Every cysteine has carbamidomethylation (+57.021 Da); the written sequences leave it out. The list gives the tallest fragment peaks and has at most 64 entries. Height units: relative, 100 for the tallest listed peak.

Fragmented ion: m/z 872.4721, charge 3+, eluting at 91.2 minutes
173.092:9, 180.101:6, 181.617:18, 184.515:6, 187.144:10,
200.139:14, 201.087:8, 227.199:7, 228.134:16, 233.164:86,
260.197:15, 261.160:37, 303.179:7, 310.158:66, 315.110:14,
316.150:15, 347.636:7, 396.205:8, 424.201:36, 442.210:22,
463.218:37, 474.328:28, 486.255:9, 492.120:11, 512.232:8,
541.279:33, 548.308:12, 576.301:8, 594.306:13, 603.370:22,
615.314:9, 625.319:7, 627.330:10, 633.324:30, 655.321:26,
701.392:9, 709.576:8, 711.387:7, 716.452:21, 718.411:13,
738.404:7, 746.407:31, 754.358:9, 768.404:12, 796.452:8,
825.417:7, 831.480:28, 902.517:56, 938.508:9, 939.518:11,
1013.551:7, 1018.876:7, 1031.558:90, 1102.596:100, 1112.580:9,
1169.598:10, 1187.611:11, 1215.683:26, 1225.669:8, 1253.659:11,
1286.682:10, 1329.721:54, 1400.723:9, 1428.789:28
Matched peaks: y2 +LK = 260.197 | y3^2+ +I = 187.144 | y4 +T = 474.328 | y5 +E = 603.370 | y6 +L = 716.452 | y7 +D = 831.480 | y8 +A = 902.517 | y9 +E = 1031.558 | y10 +A = 1102.596 | y11 +L = 1215.683 | y12 +N = 1329.721 | y13 +V = 1428.789 | b2 +FI = 261.160 | b4 +SD = 463.218 | b5 +L = 576.301 | b6 +G = 633.324 | b7 +I = 746.407 | b9 +SK[Biotin] = 1187.611 | b9^2+ = 594.306 | b10 +V = 1286.682 | b11 +N = 1400.723 | y9-H2O = 1013.551 | y21-H2O^2+ = 1225.669 | b6-H2O = 615.314 | b9-H2O = 1169.598 | a2 = 233.164 | a5 = 548.308 | a7 = 718.411 | internal AE-CO = 173.092 | internal NL-CO = 200.139 | internal AE = 201.087 | internal NL = 228.134 | internal ISD = 316.150 | internal SK[Biotin]-H2O = 424.201 | internal SK[Biotin] = 442.210 | internal SK[Biotin]V = 541.279 | internal SK[Biotin]VN = 655.321
Rank 1: FISDLGISK[Biotin]VNLAEADLETILK (prob. 0.90)
Error: +0.6 ppm; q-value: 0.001; Protein: DNA-directed RNA polymerase III subunit RPC6 (Polr3F, Q9VD25); Protein positions: 207-228; Stretches of unproven order: F1-I2, S3-D4, S8-K9, L21-K22

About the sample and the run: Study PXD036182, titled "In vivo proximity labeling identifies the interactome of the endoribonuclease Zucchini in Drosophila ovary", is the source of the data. The analysed material came from Drosophila melanogaster. Sample details: material: ovary; extract: streptavidin-enriched biotinylated peptides. Proteins were digested with trypsin. Tandem mass spectra were obtained on Orbitrap Eclipse by means of HCD fragmentation.